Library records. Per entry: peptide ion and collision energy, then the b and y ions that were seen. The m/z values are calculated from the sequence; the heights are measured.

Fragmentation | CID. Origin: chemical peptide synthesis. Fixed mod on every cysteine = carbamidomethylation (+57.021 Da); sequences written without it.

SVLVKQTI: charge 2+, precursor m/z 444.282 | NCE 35
132.102 2 y1
187.108 36 b2
233.150 5 y2
300.192 23 b3
328.211 3 b6(2+)
351.231 38 y6(2+)
361.208 2 y3
378.734 12 b7(2+)
399.260 17 b4
400.766 9 y7(2+)
489.303 25 y4
588.372 41 y5
655.414 6 b6
701.456 100 y6
756.461 18 b7

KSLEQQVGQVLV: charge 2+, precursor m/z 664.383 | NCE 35
231.170 4 y2
329.218 4 b3
330.239 3 y3
458.261 4 b4
499.767 5 b9(2+)
515.319 3 y5
549.301 29 b10(2+)
586.320 6 b5
605.843 62 b11(2+)
614.387 100 y6
714.378 1 b6
742.446 2 y7
813.446 6 b7
870.468 2 b8
998.527 3 b9
999.547 8 y9
1097.595 11 b10
1112.631 2 y10

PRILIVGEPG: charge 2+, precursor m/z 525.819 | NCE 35
173.092 43 y2
254.161 2 b2
359.156 3 y4
439.777 13 b8(2+)
458.225 8 y5
480.329 5 b4
488.303 10 b9(2+)
571.309 2 y6
593.413 16 b5
692.482 25 b6
749.503 4 b7
878.546 100 b8

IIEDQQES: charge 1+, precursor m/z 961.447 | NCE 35
356.218 1 b3
363.151 3 y3
471.245 6 b4
491.210 3 y4
599.304 19 b5
606.237 7 y5
727.362 44 b6
735.279 13 y6
856.405 100 b7

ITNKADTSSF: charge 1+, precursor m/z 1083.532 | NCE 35
329.182 4 b3
441.198 3 y4
457.277 34 b4
528.314 55 b5
556.225 4 y5
627.262 2 y6
643.341 80 b6
744.389 96 b7
755.357 47 y7
831.421 100 b8
869.400 58 y8
918.453 84 b9
970.448 18 y9